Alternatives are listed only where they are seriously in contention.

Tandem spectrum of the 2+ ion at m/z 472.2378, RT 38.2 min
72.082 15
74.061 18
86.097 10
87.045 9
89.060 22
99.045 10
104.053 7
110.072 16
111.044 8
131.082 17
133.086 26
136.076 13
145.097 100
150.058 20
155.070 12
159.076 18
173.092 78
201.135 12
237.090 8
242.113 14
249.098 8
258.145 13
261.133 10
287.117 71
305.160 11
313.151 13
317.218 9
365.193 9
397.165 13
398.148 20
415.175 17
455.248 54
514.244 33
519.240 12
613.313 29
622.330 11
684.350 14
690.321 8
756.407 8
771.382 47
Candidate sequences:
1) TASAVVQHM [0.99]
PTMs: none
Calculated monoisotopic mass: 942.4593 Da
Precursor error: +1.8 ppm
Share of listed intensity explained: 69%
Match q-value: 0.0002
Protein match: Splicing factor 3B subunit 1 (SF3B1, O75533)
Protein positions: 1187-1195
Neutral mass: 942.461 Da
Stretches of unproven order: T1-A2
Fragment assignments: 145.097 [a2]; 173.092 [b2]; 287.117 [y2]; 771.382 [y7]; 514.244 [y4]; 613.313 [y5]; 398.148 [y3-NH3]; 150.058 [y1]; 74.061 [a1]; 159.076 [internal AS]; 415.175 [y3]; 131.082 [internal AS-CO]; 110.072 [immonium H]; 72.082 [immonium V]; 242.113 [b3-H2O]; 684.350 [y6]; 258.145 [internal SAV]; 397.165 [y3-H2O]; 313.151 [b4-H2O]; 365.193 [internal VQH]; 104.053 [immonium M]

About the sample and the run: Organism: Homo sapiens. Experimental condition: material: lung tumor tissue; clinical group: non-small cell lung carcinoma; extract: MHC class I immunoprecipitation (W6/32), eluted peptides. The spectra come from peptides that were not subjected to protease digestion. Mass spectrometer used: orbitrap.